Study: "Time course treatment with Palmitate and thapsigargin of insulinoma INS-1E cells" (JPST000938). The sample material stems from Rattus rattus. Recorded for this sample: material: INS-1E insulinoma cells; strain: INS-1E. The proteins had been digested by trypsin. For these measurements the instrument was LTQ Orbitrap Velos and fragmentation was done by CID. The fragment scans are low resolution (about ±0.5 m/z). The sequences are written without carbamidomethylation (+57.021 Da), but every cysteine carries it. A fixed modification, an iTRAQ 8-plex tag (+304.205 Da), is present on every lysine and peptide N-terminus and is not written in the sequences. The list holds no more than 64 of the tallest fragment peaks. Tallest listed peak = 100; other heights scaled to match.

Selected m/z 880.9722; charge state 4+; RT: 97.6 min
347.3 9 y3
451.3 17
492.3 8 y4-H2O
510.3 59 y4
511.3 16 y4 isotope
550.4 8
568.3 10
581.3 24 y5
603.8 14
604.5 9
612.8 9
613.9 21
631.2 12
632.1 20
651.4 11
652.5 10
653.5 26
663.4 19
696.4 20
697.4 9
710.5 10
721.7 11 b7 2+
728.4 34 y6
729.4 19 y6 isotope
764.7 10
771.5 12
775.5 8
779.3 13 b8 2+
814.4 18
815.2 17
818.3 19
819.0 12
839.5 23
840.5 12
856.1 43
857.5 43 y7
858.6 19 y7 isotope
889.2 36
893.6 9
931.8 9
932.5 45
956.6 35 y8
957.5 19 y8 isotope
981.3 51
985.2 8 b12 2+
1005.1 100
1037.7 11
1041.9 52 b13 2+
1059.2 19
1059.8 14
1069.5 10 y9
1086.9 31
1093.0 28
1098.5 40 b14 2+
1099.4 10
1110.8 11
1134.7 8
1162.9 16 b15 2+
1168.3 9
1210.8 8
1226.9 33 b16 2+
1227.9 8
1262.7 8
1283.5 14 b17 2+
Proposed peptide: SFEVELKDAEPDIIEQLVEFAYTAR 99%
PTMs: only the fixed ones | Formula: C146[13C]14H250N36[15N]2O50 | Mass error: -0.0 ppm | Cleavages seen: 13 of 24 | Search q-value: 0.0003 | Neutral mass: 3519.860 Da | Residues whose order the peaks leave open: S1-K7, A9-D12, T23-R25